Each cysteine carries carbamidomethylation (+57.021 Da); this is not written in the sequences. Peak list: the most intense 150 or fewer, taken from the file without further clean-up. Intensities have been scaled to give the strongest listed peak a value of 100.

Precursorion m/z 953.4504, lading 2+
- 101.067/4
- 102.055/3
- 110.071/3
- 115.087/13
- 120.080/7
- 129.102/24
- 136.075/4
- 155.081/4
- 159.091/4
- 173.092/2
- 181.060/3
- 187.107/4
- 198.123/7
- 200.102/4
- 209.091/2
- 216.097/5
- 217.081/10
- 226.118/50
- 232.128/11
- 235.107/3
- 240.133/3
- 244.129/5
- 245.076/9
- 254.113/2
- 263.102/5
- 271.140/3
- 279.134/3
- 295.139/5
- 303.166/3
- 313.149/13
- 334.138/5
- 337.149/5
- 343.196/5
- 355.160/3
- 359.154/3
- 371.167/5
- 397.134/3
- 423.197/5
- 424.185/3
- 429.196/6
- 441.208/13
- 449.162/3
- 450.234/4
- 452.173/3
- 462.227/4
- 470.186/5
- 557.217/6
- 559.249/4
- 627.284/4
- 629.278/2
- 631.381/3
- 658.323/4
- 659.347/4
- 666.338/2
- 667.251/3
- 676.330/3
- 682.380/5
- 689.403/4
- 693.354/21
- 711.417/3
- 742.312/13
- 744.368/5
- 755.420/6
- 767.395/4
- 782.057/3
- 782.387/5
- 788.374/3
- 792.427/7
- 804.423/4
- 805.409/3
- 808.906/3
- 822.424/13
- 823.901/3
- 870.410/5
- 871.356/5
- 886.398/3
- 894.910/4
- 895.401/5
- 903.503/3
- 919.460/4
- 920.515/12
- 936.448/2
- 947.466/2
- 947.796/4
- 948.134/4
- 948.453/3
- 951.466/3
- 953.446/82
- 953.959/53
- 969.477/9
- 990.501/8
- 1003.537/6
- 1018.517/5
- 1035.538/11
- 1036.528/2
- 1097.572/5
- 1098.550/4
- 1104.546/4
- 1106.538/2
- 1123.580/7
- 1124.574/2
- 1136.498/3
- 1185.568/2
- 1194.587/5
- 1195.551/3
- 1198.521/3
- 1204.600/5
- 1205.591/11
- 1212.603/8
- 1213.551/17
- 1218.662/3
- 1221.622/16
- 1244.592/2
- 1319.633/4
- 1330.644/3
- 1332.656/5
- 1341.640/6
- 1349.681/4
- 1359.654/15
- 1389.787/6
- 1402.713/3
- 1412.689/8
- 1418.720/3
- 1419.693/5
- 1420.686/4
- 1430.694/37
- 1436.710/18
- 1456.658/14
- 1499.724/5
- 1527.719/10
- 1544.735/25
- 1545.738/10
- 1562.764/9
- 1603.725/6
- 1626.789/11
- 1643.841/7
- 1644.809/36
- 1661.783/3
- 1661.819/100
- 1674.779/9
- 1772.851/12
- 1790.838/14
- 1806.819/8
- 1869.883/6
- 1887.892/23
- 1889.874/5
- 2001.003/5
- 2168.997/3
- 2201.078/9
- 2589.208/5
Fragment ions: 232.128 [y2] | 303.166 [y3] | 450.234 [y4] | 693.354 [y6] | 792.427 [y7] | 920.515 [y8] | 1035.538 [y9] | 1221.622 [y10] | 1349.681 [y11] | 1436.710 [y12] | 1661.819 [y14] | 245.076 [b2] | 470.186 [b4] | 557.217 [b5] | 871.356 [b7] | 1213.551 [b10] | 1341.640 [b11] | 1456.658 [b12] | 1603.725 [b13] | 1674.779 [b14] | 894.910 [b15^2] | 676.330 [y6-NH3] | 1018.517 [y9-NH3] | 1204.600 [y10-NH3] | 1332.656 [y11-NH3] | 666.338 [y11-H2O^2] | 1419.693 [y12-NH3] | 1644.809 [y14-NH3] | 1772.851 [y15-H2O] | 452.173 [b4-H2O] | 886.398 [b15-NH3^2] | 217.081 [a2] | 953.446 [p^2] | 198.123 [int PQ-CO] | 216.097 [int QS] | 226.118 [int PQ] | 235.107 [int DF-CO] | 244.129 [int DK] | 263.102 [int DF] | 295.139 [int PQS-H2O] | 313.149 [int PQS] | 334.138 [int DFA] | 337.149 [int EPQ-H2O] | 343.196 [int DKV] | 355.160 [int EPQ] | 441.208 [int PQSQ] | 627.284 [int PQSQW] | 742.312 [int PQSQWD] | 102.055 [Imm-E] | 120.080 [Imm-F] | 159.091 [Imm-W] | 1420.686 [y12-NH3 isotope]
Candidates:
1. DEPQSQWDKVKDFANV [very high, 99%]
Precursor mass error: -2.2 ppm
Intensity explained: 50%
Bonds covered: 13 of 15
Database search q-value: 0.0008
Protein: Apolipoprotein A-I (Apoa1, Q00623)
Location: 25-40
Taxon: Mus musculus
Neutral mass: 1904.886 Da
Stretches of unproven order: D1-E2, P3-Q4

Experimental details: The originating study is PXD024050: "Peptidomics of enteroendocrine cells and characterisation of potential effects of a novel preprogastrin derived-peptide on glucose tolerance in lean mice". The sample was taken from Mus musculus. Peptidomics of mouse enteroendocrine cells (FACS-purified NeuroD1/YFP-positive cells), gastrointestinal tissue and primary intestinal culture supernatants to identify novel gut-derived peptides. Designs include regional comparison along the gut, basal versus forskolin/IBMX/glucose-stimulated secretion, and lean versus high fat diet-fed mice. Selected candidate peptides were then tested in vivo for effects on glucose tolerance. Measurement was carried out with no protease digestion. Instrument used: Q Exactive.